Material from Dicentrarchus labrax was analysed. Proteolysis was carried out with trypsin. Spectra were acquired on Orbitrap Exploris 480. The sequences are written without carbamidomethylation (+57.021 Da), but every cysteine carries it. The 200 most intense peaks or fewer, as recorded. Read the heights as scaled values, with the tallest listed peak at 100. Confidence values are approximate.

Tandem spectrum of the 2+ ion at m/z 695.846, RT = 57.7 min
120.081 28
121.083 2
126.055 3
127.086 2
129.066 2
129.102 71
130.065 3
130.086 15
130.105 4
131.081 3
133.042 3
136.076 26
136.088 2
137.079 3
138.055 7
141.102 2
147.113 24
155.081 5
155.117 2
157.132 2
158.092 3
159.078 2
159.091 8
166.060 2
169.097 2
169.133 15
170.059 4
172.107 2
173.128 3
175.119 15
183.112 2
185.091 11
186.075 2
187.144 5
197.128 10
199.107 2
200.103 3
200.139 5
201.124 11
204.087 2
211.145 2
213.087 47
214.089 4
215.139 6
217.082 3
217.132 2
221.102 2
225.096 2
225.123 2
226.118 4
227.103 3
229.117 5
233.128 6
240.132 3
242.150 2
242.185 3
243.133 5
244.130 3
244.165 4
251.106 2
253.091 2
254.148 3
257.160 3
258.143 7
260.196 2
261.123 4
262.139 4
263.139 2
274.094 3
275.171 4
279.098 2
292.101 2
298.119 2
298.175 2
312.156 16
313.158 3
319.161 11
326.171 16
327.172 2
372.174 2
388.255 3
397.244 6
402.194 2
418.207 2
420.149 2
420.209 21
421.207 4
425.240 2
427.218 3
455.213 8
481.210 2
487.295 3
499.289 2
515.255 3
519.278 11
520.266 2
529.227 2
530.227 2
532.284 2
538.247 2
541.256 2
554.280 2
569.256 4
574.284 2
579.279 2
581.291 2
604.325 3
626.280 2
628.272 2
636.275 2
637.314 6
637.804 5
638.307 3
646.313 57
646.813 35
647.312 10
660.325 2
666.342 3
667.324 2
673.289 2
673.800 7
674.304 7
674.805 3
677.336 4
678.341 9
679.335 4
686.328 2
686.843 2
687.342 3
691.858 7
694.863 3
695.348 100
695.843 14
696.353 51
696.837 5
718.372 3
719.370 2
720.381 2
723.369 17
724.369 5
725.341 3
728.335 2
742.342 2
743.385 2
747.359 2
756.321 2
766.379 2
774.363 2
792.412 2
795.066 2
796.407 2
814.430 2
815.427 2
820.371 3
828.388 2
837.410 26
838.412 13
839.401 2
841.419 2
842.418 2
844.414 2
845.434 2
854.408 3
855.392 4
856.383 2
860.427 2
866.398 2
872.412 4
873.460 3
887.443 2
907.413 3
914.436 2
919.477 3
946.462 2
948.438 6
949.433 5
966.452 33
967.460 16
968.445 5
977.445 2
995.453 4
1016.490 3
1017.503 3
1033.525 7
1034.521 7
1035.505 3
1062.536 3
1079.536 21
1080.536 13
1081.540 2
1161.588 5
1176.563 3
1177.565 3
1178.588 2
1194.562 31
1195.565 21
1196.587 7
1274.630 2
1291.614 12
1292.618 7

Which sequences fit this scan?
VPDIENGFVTGDK (secure)

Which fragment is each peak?
129.102 (y1-H2O), 646.313 (y12++), 213.087 (PD internal), 646.813 (y12++ isotope), 966.452 (y9), 1194.562 (y11), 120.081 (imm(F)), 837.410 (y8), 147.113 (y1), 1079.536 (y10), 420.209 (y4), 1195.565 (y11 isotope), 723.369 (y7), 326.171 (PDI internal), 967.460 (y9 isotope), 312.156 (b3), 169.133 (a2), 130.086 (y1-NH3), 695.843 (prec++), 1080.536 (y10 isotope), 838.412 (y8 isotope), 1291.614 (y12), 319.161 (y3), 185.091 (PD-CO internal), 201.124 (VT internal), 519.278 (y5), 197.128 (b2), 647.312 (y12++ 2nd isotope), 455.213 (PDIE internal), 1292.618 (y12 isotope), 258.143 (VTG internal), 215.139 (IE-CO internal), 948.438 (y9-H2O), 397.244 (a4), 243.133 (IE internal), 724.369 (y7 isotope), 229.117 (DI internal), 637.804 (y12-NH3++), 872.412 (b8), 855.392 (b8-NH3), 130.105 (y1-H2O isotope), 262.139 (y2), 214.089 (PD internal isotope), 569.256 (PDIEN internal), 240.132 (VTG-H2O internal), 173.128 (VT-CO internal), 666.342 (y6), 638.307 (y12-NH3++ isotope), 1177.565 (y11-H2O isotope), 131.081 (TG-CO internal), 313.158 (b3 isotope), 854.408 (b8-H2O), 244.130 (y2-H2O), 1176.563 (y11-H2O), 725.341 (b7), 225.123 (IE-H2O internal), 159.078 (TG internal), 425.240 (b4), 1081.540 (y10 2nd isotope), 183.112 (VT-H2O internal), 554.280 (b5), 327.172 (PDI internal isotope), 418.207 (NGFV internal), 626.280 (PDIENG internal), 121.083 (imm(F) isotope), 844.414 (a8), 402.194 (y4-H2O), 686.843 (prec-H2O++)

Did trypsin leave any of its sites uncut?
It has none.

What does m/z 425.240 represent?
The m/z 425.240 peak is b4, meaning the first 4 residues (VPDI), charge 1+.

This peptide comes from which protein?
Sushi domain-containing protein (A0A8C4NNZ1), residues 212 to 224.